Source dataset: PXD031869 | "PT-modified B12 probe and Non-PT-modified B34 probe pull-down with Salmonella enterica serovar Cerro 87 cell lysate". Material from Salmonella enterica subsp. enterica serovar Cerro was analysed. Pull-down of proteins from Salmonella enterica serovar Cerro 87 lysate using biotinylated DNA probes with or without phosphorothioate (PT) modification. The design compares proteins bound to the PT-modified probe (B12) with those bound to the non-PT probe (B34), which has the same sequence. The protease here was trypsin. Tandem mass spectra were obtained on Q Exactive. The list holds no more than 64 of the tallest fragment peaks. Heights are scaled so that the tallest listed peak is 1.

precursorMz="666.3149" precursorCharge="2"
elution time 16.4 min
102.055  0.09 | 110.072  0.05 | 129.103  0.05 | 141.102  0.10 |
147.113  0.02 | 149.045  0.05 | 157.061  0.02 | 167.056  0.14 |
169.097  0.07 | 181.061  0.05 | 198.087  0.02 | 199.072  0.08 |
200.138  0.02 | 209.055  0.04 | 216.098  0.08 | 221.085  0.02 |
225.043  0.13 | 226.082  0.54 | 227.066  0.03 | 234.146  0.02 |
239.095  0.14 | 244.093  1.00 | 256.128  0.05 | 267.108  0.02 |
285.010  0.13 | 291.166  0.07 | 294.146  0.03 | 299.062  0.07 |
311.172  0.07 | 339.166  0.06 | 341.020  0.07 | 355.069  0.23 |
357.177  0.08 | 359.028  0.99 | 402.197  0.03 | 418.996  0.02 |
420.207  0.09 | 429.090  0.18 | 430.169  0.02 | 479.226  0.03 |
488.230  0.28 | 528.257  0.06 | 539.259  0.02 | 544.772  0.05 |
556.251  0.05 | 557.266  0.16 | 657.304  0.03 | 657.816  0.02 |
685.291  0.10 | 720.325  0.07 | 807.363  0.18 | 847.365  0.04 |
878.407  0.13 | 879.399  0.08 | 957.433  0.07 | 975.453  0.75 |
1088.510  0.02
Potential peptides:
#1 ENLPASYHEGSK (99%)
Modified residues: none
Formula: C57H86N16O21
Mass error: -0.1 ppm
Share of listed intensity explained: 61%
Cleavages seen: 10 of 11
Residues whose order the peaks leave open: E1-N2
Ions assigned: a1 at 102.06; imm H at 110.07; y1-H2O at 129.10; internal PA-CO at 141.10; y1 at 147.11; internal PA at 169.10; a2 at 216.10; b2-H2O at 226.08; b2-NH3 at 227.07; y2 at 234.15; b2 at 244.09; internal PAS at 256.13; internal HE at 267.11; y3 at 291.17; b3-H2O at 339.17; b3 at 357.18; y4-H2O at 402.20; y4 at 420.21; internal YHE at 430.17; y9-H2O^2 at 479.23; y9^2 at 488.23; y5-H2O at 539.26; y10^2 at 544.77; internal PASYH at 556.25; y5 at 557.27; precursor-H2O^2 at 657.30; internal PASYHE at 685.29; y6 at 720.33; y7 at 807.36; y8 at 878.41; y9 at 975.45